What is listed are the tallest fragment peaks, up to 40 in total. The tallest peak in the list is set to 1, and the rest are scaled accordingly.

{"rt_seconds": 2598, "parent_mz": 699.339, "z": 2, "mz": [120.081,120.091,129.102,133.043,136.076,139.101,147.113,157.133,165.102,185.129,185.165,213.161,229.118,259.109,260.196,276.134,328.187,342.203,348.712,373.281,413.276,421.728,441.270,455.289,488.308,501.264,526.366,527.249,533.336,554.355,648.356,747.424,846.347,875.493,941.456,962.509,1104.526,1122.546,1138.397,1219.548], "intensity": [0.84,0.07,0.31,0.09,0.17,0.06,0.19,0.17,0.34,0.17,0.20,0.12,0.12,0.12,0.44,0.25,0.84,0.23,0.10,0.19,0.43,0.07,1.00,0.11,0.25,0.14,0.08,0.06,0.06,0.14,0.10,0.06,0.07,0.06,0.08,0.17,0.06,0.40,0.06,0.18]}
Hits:
* FQC[Carbamidomethyl]SQVDSSVLK (prob. 99%)
Matched intensity: 35% | Bond coverage: 6 of 11
Fragment matches: 147.113 y1, 260.196 y2, 648.356 y6, 747.424 y7, 962.509 y9, 1122.546 y10, 276.134 b2, 129.102 y1-H2O, 1104.526 y10-H2O, 259.109 b2-NH3, 120.081 immonium F, 133.043 immonium C(cam)

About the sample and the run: The digest was prepared with trypsin. MS/MS acquired on Q Exactive HF.